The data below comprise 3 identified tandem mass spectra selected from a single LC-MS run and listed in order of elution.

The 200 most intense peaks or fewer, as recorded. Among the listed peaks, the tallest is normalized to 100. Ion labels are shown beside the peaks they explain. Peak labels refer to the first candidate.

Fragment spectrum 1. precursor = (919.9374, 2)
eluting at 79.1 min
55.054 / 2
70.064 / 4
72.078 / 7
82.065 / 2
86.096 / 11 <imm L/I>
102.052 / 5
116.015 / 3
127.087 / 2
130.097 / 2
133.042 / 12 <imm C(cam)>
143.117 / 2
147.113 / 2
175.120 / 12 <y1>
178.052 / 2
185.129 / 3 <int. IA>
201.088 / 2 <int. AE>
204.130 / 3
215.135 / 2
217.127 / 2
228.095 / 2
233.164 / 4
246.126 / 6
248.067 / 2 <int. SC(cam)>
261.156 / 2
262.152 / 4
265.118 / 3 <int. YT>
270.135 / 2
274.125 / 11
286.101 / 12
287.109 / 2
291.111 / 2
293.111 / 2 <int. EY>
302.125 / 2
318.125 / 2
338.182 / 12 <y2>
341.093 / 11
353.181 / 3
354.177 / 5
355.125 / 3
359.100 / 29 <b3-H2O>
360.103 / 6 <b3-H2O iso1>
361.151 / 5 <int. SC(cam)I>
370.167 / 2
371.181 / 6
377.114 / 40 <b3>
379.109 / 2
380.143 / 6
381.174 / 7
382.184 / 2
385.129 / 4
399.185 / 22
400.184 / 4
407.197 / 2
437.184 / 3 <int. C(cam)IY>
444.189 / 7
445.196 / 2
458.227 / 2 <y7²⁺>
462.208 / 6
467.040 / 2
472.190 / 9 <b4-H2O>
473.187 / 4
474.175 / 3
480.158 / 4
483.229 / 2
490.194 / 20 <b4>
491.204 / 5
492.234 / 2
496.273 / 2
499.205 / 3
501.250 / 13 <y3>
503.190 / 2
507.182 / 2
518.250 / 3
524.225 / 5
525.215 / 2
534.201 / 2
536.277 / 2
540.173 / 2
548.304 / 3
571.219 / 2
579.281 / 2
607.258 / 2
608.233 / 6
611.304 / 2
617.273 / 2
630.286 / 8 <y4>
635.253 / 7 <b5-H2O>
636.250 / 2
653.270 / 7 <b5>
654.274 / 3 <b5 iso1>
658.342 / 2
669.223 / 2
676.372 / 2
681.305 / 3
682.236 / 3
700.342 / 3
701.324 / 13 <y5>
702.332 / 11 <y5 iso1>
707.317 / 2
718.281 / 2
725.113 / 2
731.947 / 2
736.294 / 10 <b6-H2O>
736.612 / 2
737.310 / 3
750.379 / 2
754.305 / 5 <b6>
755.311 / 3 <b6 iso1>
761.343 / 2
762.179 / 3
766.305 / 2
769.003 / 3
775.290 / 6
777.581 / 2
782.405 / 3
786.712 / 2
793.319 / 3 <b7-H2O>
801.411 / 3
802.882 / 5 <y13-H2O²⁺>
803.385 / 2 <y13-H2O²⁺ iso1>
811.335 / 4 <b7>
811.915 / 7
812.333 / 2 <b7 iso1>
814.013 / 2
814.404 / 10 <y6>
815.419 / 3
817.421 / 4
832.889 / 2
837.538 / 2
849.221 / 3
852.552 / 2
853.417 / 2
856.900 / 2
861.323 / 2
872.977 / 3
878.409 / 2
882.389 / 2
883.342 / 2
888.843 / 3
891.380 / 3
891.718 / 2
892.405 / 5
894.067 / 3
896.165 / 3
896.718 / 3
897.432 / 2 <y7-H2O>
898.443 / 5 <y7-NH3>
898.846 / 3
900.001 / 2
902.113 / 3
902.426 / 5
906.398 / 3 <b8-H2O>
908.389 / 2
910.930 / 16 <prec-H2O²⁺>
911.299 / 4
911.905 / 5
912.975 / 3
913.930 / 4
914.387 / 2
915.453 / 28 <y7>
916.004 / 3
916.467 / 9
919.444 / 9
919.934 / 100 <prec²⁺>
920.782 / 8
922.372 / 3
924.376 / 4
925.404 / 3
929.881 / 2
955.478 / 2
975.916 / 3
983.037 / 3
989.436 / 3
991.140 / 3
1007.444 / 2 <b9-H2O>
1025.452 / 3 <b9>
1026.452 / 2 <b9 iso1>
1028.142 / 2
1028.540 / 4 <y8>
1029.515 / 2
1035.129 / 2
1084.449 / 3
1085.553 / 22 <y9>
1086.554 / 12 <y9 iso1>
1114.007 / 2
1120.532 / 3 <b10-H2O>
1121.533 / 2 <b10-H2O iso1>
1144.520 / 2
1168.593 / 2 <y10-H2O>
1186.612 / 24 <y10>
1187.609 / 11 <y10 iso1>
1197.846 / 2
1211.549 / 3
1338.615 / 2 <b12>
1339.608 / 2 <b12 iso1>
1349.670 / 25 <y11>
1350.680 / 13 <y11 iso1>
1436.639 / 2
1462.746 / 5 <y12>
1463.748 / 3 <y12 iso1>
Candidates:
* ESC(cam)IYTGITIAEYYR (almost certain, 99%)
Share of listed intensity explained: 55% | Order taken from the database: E1-C3

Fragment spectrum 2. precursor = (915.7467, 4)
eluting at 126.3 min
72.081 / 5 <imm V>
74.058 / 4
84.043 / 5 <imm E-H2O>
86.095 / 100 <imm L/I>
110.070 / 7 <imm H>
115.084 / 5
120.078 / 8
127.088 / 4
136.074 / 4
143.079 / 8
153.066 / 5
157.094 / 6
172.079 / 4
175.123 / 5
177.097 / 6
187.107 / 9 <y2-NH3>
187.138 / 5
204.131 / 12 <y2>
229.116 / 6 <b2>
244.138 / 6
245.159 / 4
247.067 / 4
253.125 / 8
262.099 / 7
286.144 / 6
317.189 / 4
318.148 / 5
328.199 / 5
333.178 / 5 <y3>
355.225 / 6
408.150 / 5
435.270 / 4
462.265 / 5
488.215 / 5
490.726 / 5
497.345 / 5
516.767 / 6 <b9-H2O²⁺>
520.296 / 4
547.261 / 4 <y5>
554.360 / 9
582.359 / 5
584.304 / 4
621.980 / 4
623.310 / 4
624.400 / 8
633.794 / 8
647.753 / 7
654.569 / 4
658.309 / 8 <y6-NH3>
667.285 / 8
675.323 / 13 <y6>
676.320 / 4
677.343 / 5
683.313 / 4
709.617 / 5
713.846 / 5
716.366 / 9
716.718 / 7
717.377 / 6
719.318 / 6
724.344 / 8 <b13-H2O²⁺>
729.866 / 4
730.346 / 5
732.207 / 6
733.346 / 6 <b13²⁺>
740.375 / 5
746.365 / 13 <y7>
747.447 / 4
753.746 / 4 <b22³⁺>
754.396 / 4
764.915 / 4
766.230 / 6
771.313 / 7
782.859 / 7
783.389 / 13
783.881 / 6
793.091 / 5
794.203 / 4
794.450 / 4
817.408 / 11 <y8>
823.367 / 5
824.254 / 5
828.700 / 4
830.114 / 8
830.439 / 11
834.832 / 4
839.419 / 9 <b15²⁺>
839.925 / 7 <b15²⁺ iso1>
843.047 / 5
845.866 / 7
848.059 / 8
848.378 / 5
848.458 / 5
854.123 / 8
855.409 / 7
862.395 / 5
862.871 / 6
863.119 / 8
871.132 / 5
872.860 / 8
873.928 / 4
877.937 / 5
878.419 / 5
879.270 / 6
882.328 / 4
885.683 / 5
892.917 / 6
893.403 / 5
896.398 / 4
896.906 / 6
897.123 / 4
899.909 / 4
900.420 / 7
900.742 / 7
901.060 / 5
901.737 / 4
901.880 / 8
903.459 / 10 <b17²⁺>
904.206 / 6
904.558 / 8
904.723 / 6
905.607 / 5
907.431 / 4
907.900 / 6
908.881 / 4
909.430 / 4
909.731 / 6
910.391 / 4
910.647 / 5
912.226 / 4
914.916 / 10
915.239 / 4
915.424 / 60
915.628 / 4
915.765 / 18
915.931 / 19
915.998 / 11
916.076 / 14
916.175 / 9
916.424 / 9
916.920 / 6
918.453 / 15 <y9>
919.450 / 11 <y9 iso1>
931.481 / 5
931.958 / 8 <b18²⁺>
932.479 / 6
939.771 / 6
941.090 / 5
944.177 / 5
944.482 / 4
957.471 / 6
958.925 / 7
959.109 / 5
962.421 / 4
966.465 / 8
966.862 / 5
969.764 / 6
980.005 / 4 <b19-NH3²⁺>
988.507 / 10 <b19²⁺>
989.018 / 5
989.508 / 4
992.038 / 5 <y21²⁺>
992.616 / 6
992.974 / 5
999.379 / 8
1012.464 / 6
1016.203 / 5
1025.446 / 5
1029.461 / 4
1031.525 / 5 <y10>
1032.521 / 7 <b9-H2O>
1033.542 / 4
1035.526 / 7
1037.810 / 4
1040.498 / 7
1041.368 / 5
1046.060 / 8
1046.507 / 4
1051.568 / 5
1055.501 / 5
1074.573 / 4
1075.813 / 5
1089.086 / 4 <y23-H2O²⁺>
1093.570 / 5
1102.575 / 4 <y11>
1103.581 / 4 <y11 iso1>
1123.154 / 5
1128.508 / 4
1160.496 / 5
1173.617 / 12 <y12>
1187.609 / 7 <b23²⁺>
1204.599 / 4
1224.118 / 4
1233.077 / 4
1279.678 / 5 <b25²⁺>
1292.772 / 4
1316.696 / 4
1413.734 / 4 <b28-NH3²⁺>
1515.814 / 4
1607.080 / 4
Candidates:
* DIKDHIEQADNSVVIGAGLLGIDLAAITAAQDVEGK (highly likely, 90%)
Share of listed intensity explained: 26% | Order taken from the database: D1-I2, K3-V13, V14-I15, G16-A17, L20-I22, D32-V33, G35-K36

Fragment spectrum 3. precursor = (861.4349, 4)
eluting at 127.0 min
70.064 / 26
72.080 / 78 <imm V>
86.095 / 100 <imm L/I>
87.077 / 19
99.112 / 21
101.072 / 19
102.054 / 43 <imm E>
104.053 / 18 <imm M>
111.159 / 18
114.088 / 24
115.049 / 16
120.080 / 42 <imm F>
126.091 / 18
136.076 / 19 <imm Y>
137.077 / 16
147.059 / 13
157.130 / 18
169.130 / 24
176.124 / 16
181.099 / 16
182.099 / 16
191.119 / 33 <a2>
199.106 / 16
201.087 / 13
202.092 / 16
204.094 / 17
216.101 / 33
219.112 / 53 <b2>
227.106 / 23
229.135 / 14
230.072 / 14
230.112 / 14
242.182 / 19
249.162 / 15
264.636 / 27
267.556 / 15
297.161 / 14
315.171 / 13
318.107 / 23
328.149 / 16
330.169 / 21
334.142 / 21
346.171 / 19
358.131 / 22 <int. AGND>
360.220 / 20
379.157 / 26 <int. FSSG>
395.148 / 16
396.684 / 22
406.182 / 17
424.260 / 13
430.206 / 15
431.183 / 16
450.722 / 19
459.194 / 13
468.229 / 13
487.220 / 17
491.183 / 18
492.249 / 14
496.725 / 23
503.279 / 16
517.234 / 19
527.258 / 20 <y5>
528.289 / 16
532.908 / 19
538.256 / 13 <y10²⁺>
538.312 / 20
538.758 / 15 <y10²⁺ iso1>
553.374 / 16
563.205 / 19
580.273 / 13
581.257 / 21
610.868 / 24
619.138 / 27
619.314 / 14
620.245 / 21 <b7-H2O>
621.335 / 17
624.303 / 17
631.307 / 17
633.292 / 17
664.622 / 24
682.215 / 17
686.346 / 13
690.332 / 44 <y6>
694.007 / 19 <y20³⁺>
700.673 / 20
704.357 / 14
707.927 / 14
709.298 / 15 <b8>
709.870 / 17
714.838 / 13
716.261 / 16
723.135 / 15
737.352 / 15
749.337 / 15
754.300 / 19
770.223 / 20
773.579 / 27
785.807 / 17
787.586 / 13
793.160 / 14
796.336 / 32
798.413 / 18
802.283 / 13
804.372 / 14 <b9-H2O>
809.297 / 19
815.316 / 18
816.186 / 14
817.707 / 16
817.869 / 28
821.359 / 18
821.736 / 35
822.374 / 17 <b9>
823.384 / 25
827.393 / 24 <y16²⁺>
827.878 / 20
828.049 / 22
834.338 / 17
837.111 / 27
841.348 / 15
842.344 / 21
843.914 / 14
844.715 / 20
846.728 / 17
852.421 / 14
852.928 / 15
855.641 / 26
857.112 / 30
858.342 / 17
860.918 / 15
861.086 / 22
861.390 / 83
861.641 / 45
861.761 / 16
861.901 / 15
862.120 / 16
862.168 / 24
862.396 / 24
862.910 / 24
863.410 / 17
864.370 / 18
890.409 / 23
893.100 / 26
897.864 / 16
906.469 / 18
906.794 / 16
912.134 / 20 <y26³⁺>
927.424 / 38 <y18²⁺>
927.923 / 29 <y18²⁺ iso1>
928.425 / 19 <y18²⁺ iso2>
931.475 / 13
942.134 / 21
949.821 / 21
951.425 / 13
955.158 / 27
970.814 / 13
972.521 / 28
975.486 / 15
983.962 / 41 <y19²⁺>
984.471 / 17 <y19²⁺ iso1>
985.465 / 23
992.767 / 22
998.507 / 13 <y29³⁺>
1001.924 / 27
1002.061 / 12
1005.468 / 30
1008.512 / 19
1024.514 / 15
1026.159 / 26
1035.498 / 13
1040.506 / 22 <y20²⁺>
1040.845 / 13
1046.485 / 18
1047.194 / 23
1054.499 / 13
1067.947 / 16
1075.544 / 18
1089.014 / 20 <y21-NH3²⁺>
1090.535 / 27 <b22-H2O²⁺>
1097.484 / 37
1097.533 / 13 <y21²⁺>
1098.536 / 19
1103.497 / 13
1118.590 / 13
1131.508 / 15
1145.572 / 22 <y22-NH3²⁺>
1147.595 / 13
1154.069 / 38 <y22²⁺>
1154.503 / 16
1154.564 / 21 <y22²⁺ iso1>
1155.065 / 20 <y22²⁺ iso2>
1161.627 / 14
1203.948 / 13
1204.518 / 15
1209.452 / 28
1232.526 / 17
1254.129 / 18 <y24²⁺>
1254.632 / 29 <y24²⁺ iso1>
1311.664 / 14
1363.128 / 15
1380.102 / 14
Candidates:
* AFSSGMGAINTVLNLLEAGDHVVAGNDVYGGTHR (highly likely, 90%)
Share of listed intensity explained: 25% | Order taken from the database: A1-F2, S3-G5, M6-A8, T11-V12, E17-A18, G19-A24, G25-V28, G30-R34

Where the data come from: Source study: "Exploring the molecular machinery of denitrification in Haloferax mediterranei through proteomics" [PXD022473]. This sample is of Haloferax mediterranei ATCC 33500 origin. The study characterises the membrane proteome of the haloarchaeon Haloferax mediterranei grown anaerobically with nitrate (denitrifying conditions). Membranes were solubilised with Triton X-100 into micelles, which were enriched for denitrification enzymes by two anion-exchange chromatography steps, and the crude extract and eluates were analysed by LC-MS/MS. Experimental condition: strain: R-4 (ATCC 33500); material: membrane fraction (detergent micelles); genotype: wild type; treatment: anaerobic with 50 mM nitrate (denitrifying); time: 6 days anaerobic incubation; medium: 20% salt water with 0.5% yeast extract; extract: Triton X-100 solubilised membrane proteins; method: reversed-phase peptide LC, positive ESI QTOF, Auto MS/MS. Enzyme used for proteolysis: trypsin. Note that fragmentation was by CID.